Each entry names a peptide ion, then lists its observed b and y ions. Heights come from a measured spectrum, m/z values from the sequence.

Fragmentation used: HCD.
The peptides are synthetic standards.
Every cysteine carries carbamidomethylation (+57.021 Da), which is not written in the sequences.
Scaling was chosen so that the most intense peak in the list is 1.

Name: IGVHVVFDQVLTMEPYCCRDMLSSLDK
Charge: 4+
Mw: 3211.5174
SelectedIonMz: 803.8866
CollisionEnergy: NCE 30
|No.|mass/charge|height|annotation|
|:-:|:-:|:-:|:-:|
|1|147.113|0.14|y1|
|2|171.113|0.03|b2|
|3|262.140|0.14|y2|
|4|270.181|0.01|b3|
|5|375.224|0.03|y3|
|6|407.240|0.07|b4|
|7|434.240|0.08|b8^2|
|8|462.256|0.10|y4|
|9|498.269|0.33|b9^2|
|10|506.309|0.15|b5|
|11|547.803|0.14|b10^2|
|12|548.911|0.07|y13^3|
|13|549.288|0.08|y5|
|14|605.377|0.16|b6|
|15|654.869|0.11|b12^2|
|16|692.805|0.05|y11^2|
|17|752.445|0.11|b7|
|18|774.336|0.05|y12^2|
|19|793.412|0.07|y7|
|20|822.863|1.00|y13^2|
|21|867.472|0.23|b8|
|22|887.384|0.19|y14^2|
|23|952.904|0.30|y15^2|
|24|995.531|0.66|b9|
|25|1003.428|0.69|y16^2|
|26|1059.970|0.38|y17^2|
|27|1094.599|0.34|b10|
|28|1109.504|0.07|y18^2|
|29|1207.683|0.07|b11|
|30|1384.602|0.03|y11|
|31|1644.718|0.03|y13|

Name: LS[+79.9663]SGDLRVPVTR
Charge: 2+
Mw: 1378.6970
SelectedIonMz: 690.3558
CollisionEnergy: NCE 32
|No.|mass/charge|height|annotation|
|:-:|:-:|:-:|:-:|
|1|175.119|0.16|y1|
|2|276.167|0.02|y2|
|3|364.232|0.01|y6^2|
|4|420.774|1.00|y7^2|
|5|472.288|0.11|y4|
|6|478.288|0.01|y8^2|
|7|506.799|0.02|y9^2|
|8|550.315|0.14|y10^2|
|9|571.356|0.08|y5|

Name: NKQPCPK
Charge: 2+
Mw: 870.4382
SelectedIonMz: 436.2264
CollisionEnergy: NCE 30
|No.|mass/charge|height|annotation|
|:-:|:-:|:-:|:-:|
|1|147.113|0.08|y1|
|2|243.145|0.25|b2|
|3|244.166|0.43|y2|
|4|371.204|0.28|b3|
|5|379.205|0.17|y6^2|
|6|404.196|0.12|y3|
|7|501.249|1.00|y4|
|8|628.287|0.03|b5|
|9|629.308|0.18|y5|
|10|757.403|0.04|y6|

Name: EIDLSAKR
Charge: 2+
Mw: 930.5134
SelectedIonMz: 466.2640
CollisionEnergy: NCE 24
|No.|mass/charge|height|annotation|
|:-:|:-:|:-:|:-:|
|1|175.119|0.11|y1|
|2|231.145|0.02|y4^2|
|3|243.134|0.17|b2|
|4|287.687|0.19|y5^2|
|5|303.214|0.06|y2|
|6|345.201|0.34|y6^2|
|7|358.161|0.13|b3|
|8|374.251|0.16|y3|
|9|401.743|0.16|y7^2|
|10|461.283|0.70|y4|
|11|471.245|0.02|b4|
|12|574.367|0.28|y5|
|13|689.394|1.00|y6|
|14|802.478|0.02|y7|

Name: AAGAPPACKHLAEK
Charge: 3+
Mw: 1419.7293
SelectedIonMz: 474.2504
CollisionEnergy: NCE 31
|No.|mass/charge|height|annotation|
|:-:|:-:|:-:|:-:|
|1|143.081|0.12|b2|
|2|147.113|0.02|y1|
|3|200.103|0.15|b3|
|4|271.140|0.04|b4|
|5|276.155|0.02|y2|
|6|347.193|0.03|y3|
|7|460.277|0.02|y4|
|8|478.753|0.01|y8^2|
|9|527.279|0.16|y9^2|
|10|575.805|1.00|y10^2|
|11|597.336|0.02|y5|
|12|611.324|0.03|y11^2|
|13|639.835|0.16|y12^2|
|14|675.353|0.04|y13^2|
|15|885.461|0.01|y7|
|16|956.498|0.02|y8|
|17|1053.551|0.08|y9|
|18|1150.604|0.01|y10|

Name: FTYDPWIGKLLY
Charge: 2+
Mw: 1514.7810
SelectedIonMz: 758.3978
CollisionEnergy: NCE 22
|No.|mass/charge|height|annotation|
|:-:|:-:|:-:|:-:|
|1|182.081|0.26|y1|
|2|249.123|0.45|b2|
|3|295.165|0.40|y2|
|4|408.249|0.04|y3|
|5|412.187|0.03|b3|
|6|495.295|0.26|y8^2|
|7|527.214|0.66|b4|
|8|536.344|0.05|y4|
|9|552.808|0.05|y9^2|
|10|554.777|0.02|b9^2|
|11|593.366|0.46|y5|
|12|611.319|0.49|b10^2|
|13|624.266|0.06|b5|
|14|634.340|0.14|y10^2|
|15|667.861|0.60|b11^2|
|16|684.864|0.05|y11^2|
|17|706.450|0.13|y6|
|18|810.346|0.11|b6|
|19|892.529|0.07|y7|
|20|923.430|0.35|b7|
|21|980.451|0.04|b8|
|22|989.582|1.00|y8|
|23|1104.609|0.26|y9|
|24|1108.546|0.12|b9|
|25|1221.630|0.62|b10|
|26|1267.672|0.25|y10|
|27|1334.714|0.18|b11|
|28|1368.720|0.03|y11|

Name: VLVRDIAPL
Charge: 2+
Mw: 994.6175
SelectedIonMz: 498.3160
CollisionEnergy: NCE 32
|No.|mass/charge|height|annotation|
|:-:|:-:|:-:|:-:|
|1|213.160|0.05|b2|
|2|229.155|1.00|y2|
|3|292.182|0.01|b5^2|
|4|300.192|0.03|y3|
|5|468.329|0.01|b4|
|6|583.356|0.09|b5|
|7|684.404|0.02|y6|
|8|696.440|0.13|b6|
|9|767.477|0.88|b7|
|10|783.472|0.14|y7|
|11|896.556|0.04|y8|